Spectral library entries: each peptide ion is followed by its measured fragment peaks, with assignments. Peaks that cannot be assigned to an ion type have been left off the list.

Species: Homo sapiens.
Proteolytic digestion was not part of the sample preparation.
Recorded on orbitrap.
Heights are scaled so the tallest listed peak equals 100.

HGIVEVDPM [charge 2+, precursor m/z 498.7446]
[143.1184,3%] int(GI-CO)
[150.0589,10%] y1
[171.1130,3%] int(GI)
[185.0927,9%] int(DP-CO)
[195.0883,47%] b2
[201.1239,4%] int(VE-CO)
[213.0879,6%] int(DP)
[215.1035,2%] int(VD)
[229.1191,5%] int(VE)
[247.1120,100%] y2
[270.1824,3%] int(GIV)
[280.1782,5%] a3
[290.1623,20%] b3-H2O
[308.1726,40%] b3
[342.2033,2%] int(IVE)
[344.1271,1%] y3-H2O
[362.1383,3%] y3
[379.2467,7%] a4
[399.2264,2%] int(GIVE)
[407.2412,21%] b4
[508.2895,6%] a5
[518.2703,3%] b5-H2O
[536.2842,37%] b5
[607.3560,6%] a6
[617.3413,2%] b6-H2O
[635.3516,10%] b6
[732.3731,4%] b7-H2O
[750.3799,27%] b7
Reliability: almost certain, 99%